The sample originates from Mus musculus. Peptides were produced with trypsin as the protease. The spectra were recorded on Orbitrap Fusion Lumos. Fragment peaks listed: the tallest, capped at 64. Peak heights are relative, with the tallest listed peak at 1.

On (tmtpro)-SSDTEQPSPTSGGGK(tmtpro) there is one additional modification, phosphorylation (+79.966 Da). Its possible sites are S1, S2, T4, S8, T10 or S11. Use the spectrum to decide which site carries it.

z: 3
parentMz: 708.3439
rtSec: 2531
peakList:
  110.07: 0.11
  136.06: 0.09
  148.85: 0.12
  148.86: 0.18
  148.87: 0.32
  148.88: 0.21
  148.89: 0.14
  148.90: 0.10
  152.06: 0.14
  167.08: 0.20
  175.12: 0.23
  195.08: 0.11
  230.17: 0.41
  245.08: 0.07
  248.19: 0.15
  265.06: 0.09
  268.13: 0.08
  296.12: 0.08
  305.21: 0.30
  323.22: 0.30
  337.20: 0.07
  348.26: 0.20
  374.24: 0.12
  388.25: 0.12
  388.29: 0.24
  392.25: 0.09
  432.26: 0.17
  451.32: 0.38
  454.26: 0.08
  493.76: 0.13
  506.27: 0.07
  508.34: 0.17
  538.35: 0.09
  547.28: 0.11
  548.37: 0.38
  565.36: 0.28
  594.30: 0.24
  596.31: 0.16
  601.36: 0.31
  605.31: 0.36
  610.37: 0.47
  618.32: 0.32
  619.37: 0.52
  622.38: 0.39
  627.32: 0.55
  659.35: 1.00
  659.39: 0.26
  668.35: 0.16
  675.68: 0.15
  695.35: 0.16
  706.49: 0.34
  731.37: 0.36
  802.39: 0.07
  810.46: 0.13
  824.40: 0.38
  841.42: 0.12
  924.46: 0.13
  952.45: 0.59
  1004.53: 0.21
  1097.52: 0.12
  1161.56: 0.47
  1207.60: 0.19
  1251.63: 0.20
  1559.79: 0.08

The location is S8: (tmtpro)-SSDTEQPS(ph)PTSGGGK(tmtpro). The modification must be on S8, not on T10, to fit y7++ at 454.26 and y6 at 810.46. It is S8, and not S11, that fits y7++ at 454.26 and y6 at 810.46. Judged by b4 at 695.35, b5 at 824.40 and b6 at 952.45, the fit is to S8 and not to T4.

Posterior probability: 0.99
Interpreted peaks: b6 at 952.45; y4 at 622.38; b5 at 824.40; y1 at 451.32; cleaved tag at 305.21; y3 at 565.36; b3 at 594.30; y2 at 508.34; b4 at 695.35; precursor-H3PO4+++ at 675.68; a6 at 924.46; y6 at 810.46; b1 at 392.25; y7++ at 454.26